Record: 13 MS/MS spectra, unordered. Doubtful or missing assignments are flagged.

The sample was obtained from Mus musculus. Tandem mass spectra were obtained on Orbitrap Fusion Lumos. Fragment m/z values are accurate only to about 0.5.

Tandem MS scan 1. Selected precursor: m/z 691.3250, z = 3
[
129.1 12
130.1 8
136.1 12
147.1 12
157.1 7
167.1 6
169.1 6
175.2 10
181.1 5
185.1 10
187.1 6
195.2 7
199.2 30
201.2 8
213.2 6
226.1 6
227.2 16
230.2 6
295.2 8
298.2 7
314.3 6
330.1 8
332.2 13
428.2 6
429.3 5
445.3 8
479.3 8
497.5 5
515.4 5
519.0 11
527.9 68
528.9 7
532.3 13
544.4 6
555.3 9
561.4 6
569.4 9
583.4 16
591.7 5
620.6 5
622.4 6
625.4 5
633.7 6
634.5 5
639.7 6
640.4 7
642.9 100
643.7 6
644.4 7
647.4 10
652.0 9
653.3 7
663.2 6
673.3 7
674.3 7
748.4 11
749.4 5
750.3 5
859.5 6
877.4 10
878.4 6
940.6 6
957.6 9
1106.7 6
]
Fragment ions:
147.1  y1+
332.2  y3+
445.3  y4+
532.3  y5+
647.4  y6+
748.4  y7+
877.4  y8+
1106.7  y10+
227.2  b2+
314.3  b3+
642.9  b17+++
129.1  y1-H2O+
859.5  y8-H2O+
199.2  a2+
136.1  Imm-Y
749.4  y7+ M+1
878.4  y8+ M+1
Match: LLSPYS(+79.97)PQTQETDSIGQK, 60%; or LLS(+79.97)PYSPQTQETDSIGQK, 20%; or LLSPYSPQT(+79.97)QETDSIGQK, 15%
Too few site-determining ions to place the modification firmly.
Measured neutral mass: 2070.953 Da

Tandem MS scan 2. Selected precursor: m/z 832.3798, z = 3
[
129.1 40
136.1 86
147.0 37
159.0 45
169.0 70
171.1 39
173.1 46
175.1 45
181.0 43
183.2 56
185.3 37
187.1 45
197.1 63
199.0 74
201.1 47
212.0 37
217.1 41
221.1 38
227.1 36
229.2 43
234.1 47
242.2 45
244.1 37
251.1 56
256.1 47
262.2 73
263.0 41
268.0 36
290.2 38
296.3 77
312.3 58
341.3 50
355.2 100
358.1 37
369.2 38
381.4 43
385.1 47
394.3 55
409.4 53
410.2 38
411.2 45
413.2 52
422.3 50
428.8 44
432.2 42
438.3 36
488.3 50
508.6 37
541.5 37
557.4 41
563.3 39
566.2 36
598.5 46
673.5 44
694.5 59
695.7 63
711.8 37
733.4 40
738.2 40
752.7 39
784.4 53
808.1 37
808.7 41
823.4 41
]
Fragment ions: no ion series assigned
Match: unknown
Measured neutral mass: 2494.118 Da

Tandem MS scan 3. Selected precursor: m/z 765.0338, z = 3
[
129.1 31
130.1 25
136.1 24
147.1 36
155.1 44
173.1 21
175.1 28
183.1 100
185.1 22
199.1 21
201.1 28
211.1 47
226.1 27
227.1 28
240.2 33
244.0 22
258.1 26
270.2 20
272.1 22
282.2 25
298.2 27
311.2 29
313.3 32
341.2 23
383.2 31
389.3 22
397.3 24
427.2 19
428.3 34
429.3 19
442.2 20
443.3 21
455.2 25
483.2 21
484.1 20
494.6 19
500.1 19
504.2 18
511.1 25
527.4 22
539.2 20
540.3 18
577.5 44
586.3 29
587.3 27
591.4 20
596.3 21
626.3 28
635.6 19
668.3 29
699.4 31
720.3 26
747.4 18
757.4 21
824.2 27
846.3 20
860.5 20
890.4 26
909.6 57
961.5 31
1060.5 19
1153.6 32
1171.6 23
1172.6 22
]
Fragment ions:
147.1  y1+
389.3  y3+
504.2  y4+
635.6  y11++
201.1  b2+
258.1  b3+
442.2  b5+
757.4  b8+
129.1  y1-H2O+
890.4  y8-H3PO4+
961.5  y9-H3PO4+
1171.6  y11-H3PO4+
183.1  b2-H2O+
240.2  b3-H2O+
311.2  b4-H2O+
539.2  b6-H2O+
846.3  b18-H3PO4++
173.1  a2+
626.3  b7-H2O+ or y11-H2O++
720.3  y6+ or y13++
Match: EAGALDSLPGIPLATS(+79.97)SEDLEK, 50%; or EAGALDSLPGIPLAT(+79.97)SSEDLEK, 35%; or EAGALDSLPGIPLATSS(+79.97)EDLEK, 10%
Too few site-determining ions to place the modification firmly.
Measured neutral mass: 2292.080 Da

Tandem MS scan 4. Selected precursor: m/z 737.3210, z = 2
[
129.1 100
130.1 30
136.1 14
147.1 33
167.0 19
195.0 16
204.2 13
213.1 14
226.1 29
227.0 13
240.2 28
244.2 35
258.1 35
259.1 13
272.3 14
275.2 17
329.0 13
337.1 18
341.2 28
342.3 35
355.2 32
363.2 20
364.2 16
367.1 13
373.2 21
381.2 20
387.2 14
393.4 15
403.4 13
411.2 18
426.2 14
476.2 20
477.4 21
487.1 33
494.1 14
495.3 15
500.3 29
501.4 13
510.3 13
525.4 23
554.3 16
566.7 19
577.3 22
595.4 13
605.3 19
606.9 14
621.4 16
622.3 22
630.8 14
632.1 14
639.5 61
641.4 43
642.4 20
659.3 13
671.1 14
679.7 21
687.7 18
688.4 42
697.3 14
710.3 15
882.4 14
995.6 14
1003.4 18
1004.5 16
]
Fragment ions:
147.1  y1+
275.2  y2+
487.1  y4+
641.4  y6+
244.2  b2+
381.2  b3+
595.4  b5+
129.1  y1-H2O+
373.2  y3-NH3+
882.4  y9-H3PO4+
995.6  y10-H3PO4+
226.1  b2-H2O+
363.2  b3-H2O+
476.2  b4-H2O+
577.3  b5-H2O+
688.4  p-H3PO4++
642.4  y6+ M+1
Match: ENHLTAS(+79.97)PGPDQK, 90%; or ENHLT(+79.97)ASPGPDQK, 10%
Too few site-determining ions to place the modification firmly.
Formula: C58H93N18O25P; Calculated mass: 1472.6297 Da; Cleavages seen: 7 of 12; Measured neutral mass: 1472.627 Da

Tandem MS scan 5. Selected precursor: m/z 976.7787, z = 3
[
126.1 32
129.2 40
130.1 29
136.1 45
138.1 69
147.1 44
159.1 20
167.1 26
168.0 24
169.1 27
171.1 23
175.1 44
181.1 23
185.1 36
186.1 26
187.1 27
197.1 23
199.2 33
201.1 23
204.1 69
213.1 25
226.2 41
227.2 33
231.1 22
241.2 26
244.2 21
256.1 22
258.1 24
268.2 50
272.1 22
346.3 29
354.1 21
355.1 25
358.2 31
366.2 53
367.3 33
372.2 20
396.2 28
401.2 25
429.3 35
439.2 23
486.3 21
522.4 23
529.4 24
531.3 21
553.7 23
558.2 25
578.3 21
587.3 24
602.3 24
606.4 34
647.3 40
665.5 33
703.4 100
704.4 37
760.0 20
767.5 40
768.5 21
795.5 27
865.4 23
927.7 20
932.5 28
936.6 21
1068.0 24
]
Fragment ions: no ion series assigned
Match: unidentified
Measured neutral mass: 2927.314 Da

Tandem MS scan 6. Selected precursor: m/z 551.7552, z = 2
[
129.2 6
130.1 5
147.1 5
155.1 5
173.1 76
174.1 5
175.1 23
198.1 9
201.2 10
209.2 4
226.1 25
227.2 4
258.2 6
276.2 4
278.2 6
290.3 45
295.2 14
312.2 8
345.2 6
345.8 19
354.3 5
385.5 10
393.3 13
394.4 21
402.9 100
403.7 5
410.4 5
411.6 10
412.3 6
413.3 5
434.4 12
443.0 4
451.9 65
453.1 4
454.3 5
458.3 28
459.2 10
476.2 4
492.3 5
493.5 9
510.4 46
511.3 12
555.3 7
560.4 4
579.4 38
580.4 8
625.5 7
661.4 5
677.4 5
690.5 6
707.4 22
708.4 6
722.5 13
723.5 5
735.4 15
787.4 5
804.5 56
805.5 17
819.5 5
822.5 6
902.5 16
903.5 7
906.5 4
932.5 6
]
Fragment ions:
175.1  y1+
312.2  y2+
510.4  y4+
677.4  y5+
902.5  y7+
451.9  y7++
201.2  b2+
690.5  b6+
295.2  y2-NH3+
492.3  y4-H2O+
493.5  y4-NH3+
579.4  y5-H3PO4+
290.3  y5-H3PO4++
707.4  y6-H3PO4+
787.4  y6-H2O+
394.4  y6-H2O++
804.5  y7-H3PO4+
402.9  y7-H3PO4++
173.1  a2+
511.3  y4+ M+1
580.4  y5-H3PO4+ M+1
708.4  y6-H3PO4+ M+1
903.5  y7+ M+1
Match: SLPQS(+79.97)PTHR, 99%
Formula: C43H72N15O17P; Calculated mass: 1101.4968 Da; Cleavages seen: 6 of 8; Measured neutral mass: 1101.496 Da

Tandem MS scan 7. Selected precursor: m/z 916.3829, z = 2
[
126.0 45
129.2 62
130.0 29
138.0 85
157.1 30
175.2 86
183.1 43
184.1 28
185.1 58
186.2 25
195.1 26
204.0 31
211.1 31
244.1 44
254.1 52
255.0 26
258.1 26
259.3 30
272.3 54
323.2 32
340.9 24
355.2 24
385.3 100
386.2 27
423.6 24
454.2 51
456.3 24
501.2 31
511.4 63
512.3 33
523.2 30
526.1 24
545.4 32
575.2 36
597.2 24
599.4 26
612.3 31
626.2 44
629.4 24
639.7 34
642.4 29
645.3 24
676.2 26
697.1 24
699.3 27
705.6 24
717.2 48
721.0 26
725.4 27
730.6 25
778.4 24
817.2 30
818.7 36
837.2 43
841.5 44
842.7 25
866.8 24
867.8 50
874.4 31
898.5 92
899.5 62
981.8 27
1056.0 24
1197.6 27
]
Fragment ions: no ion series assigned
Match: no confident match
Measured neutral mass: 1830.751 Da

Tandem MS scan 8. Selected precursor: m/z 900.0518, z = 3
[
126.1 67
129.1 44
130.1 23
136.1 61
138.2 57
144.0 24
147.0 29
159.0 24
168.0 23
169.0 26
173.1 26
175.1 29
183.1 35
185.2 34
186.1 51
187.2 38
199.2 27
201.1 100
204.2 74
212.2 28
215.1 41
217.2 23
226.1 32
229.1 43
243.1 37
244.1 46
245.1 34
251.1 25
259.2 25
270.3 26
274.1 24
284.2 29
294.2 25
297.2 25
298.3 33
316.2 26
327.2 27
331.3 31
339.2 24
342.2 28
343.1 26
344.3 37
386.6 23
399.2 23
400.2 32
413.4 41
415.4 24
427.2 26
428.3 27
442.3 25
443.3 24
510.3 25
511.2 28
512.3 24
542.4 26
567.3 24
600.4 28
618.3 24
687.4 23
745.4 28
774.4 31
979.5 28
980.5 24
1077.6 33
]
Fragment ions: no ion series assigned
Match: unidentified
Measured neutral mass: 2697.134 Da

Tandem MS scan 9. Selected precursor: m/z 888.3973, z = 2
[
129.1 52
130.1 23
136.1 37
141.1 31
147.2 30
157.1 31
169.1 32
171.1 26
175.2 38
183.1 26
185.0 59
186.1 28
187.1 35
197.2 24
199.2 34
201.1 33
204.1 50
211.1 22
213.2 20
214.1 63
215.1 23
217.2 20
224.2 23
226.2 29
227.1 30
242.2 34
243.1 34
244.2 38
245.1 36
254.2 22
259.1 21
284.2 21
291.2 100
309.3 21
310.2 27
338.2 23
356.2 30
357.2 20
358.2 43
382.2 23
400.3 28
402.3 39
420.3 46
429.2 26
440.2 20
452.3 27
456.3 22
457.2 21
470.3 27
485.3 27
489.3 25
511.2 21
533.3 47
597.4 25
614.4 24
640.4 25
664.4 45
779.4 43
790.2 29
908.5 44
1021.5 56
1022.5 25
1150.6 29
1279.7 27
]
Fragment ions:
147.2  y1+
204.1  y2+
402.3  y4+
779.4  y7+
908.5  y8+
1021.5  y9+
1150.6  y10+
244.2  b2+
129.1  y1-H2O+
284.2  y3-NH3+
226.2  b2-H2O+
227.1  b2-NH3+
400.3  b4-H3PO4+
470.3  a4+
1022.5  y9+ M+1
Match: KDS(+79.97)SKELES(+79.97)PLTPGK, 65%; or KDSS(+79.97)KELES(+79.97)PLTPGK, 25%
Too few site-determining ions to place the modification firmly.
Measured neutral mass: 1774.780 Da

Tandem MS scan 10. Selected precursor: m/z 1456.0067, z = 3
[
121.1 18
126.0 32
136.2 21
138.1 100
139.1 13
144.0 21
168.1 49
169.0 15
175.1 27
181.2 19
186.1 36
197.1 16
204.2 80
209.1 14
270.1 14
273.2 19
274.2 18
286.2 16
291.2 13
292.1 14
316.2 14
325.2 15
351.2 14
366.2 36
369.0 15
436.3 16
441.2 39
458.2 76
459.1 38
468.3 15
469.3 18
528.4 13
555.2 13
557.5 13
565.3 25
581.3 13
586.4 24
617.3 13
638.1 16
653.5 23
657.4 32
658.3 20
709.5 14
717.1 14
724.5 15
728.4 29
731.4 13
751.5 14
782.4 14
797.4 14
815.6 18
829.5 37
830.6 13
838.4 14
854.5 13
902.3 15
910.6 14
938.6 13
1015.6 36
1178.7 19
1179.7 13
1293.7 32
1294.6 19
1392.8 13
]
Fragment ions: no ion series assigned
Match: unassigned
Measured neutral mass: 4364.998 Da

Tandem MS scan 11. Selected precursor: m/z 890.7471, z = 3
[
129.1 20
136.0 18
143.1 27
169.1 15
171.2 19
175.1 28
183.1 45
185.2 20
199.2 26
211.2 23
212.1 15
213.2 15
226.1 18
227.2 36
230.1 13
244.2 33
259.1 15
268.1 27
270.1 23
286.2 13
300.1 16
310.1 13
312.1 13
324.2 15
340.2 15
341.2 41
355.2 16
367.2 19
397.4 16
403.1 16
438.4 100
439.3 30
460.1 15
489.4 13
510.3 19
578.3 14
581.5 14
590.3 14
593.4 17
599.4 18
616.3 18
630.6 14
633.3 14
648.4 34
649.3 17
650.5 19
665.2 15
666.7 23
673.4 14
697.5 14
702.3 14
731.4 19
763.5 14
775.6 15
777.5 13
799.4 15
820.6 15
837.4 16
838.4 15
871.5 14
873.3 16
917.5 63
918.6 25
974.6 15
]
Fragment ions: no ion series assigned
Match: unassigned
Measured neutral mass: 2669.219 Da

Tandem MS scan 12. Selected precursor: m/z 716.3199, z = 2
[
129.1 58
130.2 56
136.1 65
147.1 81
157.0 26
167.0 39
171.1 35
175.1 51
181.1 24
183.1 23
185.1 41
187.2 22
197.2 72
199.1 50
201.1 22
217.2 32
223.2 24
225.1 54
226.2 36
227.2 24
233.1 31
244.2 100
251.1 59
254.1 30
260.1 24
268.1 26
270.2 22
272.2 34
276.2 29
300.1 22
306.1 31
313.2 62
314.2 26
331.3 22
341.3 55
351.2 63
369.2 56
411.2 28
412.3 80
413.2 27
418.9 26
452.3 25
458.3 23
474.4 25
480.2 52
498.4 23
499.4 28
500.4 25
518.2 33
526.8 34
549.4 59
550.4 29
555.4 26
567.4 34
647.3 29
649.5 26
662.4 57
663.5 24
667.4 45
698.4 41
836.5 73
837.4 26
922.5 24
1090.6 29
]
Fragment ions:
147.1  y1+
244.2  y2+
411.2  y3+
567.4  b5+
836.5  b8+
129.1  y1-H2O+
313.2  y3-H3PO4+
199.1  b2-H3PO4+
270.2  b3-H3PO4+
922.5  b10-H3PO4+
Match: ES(+79.97)AQAVAVALS(+79.97)PK as its M+1 isotope, 99%
Formula: C55H97N15O25P2; Calculated mass: 1429.6255 Da; Cleavages seen: 5 of 12; Measured neutral mass: 1430.625 Da (M+1 peak)

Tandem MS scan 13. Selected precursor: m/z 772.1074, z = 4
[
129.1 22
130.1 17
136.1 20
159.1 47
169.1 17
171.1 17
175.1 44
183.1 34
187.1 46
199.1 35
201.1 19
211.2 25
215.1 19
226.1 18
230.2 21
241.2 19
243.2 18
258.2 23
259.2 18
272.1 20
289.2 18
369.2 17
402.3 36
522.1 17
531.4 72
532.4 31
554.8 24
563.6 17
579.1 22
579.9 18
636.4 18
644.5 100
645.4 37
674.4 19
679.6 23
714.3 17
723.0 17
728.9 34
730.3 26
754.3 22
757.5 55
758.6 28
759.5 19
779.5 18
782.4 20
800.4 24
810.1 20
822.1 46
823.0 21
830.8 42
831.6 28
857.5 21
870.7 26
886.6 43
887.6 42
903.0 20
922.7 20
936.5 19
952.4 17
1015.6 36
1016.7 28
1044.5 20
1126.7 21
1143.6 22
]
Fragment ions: no ion series assigned
Match: unknown
Measured neutral mass: 3084.400 Da